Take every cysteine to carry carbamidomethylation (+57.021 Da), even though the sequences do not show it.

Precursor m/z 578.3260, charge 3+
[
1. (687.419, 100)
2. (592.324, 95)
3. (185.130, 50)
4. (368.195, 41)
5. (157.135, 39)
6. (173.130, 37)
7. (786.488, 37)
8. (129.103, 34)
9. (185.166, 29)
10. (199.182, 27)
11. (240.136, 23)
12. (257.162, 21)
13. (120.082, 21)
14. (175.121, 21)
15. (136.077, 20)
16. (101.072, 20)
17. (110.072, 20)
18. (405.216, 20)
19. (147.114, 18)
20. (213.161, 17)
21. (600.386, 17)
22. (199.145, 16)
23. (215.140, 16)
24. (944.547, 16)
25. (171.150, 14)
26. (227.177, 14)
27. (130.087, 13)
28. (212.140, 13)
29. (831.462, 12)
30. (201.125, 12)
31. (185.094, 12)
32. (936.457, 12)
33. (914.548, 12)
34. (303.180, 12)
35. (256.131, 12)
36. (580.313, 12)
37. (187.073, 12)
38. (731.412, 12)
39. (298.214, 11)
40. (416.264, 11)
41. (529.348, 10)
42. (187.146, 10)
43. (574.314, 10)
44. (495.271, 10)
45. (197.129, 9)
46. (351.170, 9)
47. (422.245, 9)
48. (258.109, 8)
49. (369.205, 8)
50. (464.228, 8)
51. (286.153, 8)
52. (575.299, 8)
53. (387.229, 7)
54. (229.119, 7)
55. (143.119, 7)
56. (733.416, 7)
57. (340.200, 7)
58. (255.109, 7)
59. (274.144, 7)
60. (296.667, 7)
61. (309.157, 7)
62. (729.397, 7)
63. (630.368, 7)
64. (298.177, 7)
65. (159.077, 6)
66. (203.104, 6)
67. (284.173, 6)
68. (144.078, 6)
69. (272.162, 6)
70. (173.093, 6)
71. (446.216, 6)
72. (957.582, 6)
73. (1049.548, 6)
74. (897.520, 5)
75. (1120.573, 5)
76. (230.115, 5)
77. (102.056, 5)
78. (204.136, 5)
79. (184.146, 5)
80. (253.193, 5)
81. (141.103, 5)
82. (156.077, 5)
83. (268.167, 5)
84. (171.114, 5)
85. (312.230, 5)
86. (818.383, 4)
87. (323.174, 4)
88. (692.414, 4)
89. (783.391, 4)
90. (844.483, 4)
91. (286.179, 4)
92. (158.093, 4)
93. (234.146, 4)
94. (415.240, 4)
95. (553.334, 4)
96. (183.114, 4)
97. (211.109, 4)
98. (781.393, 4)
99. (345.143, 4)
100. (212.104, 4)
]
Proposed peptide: IAILTTALTQDPPNHK
Chance of being right: 99%
Lower-ranked matches: none found
Molecular formula: C77H129N21O24 | Calculated monoisotopic mass: 1731.9519 Da | Precursor mass error: +2.4 ppm | Cleavages seen: 9 of 15 | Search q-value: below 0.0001 | Protein: Homoserine kinase (THR1, Q92209) | Taxon: Candida albicans | Order not shown by the fragments: I1-A2, L4-T6, T9-D11, P13-N14
Fragment annotation: 147.11: y1, 284.17: y2, 495.27: y4, 592.32: y5, 296.67: y5^2, 936.46: y8, 1049.55: y9, 1120.57: y10, 185.13: b2, 298.21: b3, 129.10: y1-H2O, 130.09: y1-NH3, 575.30: y5-NH3, 818.38: y7-NH3, 157.14: a2, 256.13: int TTA-H2O, 268.17: int TAL-H2O, 274.14: int TTA, 286.18: int TAL, 309.16: int PPN, 345.14: int TQD, 387.23: int LTTA, 446.22: int PPNH, 101.07: imm Q, 110.07: imm H

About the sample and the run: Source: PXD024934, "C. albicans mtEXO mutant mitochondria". Sample origin: Candida albicans. For digestion, trypsin was used. MS/MS on LTQ Orbitrap Elite, fragmentation by HCD.